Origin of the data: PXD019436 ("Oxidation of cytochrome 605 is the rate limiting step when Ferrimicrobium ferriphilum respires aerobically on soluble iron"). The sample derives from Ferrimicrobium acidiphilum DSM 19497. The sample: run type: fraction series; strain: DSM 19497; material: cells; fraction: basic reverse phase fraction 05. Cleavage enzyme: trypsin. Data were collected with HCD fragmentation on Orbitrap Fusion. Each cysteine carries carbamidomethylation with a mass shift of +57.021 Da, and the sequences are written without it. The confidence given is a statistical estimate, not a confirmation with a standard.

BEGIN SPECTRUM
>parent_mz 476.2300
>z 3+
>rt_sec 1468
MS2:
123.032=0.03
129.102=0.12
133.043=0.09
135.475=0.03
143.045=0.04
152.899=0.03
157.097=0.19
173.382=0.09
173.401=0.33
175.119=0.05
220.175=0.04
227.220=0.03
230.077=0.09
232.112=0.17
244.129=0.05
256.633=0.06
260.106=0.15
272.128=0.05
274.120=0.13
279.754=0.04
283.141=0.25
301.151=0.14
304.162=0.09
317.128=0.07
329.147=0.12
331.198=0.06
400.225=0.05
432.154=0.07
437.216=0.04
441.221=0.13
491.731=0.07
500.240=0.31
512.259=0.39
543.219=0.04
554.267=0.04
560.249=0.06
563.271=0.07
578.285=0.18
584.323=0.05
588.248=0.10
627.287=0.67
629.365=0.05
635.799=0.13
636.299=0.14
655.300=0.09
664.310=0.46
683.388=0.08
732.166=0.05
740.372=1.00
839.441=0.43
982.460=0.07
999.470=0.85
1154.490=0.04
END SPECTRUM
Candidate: VGDGVCVLDAHER
Est. probability: 99%
Close rivals: -
Modified residues: only the fixed ones; Formula: C58H95N19O21S; Precursor error: +0.8 ppm; Share of listed intensity explained: 80%; Protein's organism: Ferrimicrobium acidiphilum; Neutral mass: 1425.668 Da
Marked peaks: y1 at 175.119, y2 at 304.162, y3 at 441.221, y4 at 512.259, y4²⁺ at 256.633, y5 at 627.287, y6 at 740.372, y7 at 839.441, y8 at 999.470, y8²⁺ at 500.240, y10²⁺ at 578.285, y11²⁺ at 635.799, y12²⁺ at 664.310, b2 at 157.097, b3 at 272.128, b4 at 329.147, b6 at 588.248, y8-NH3²⁺ at 491.731, y12-H2O²⁺ at 655.300, a2 at 129.102, a3 at 244.129, a4 at 301.151, a6 at 560.249, internal GDG at 230.077, internal VC-CO at 232.112, internal VC at 260.106, internal GVC at 317.128, internal DGVC at 432.154, internal LDAH at 437.216, C(cam) immonium at 133.043, y11²⁺ isotope at 636.299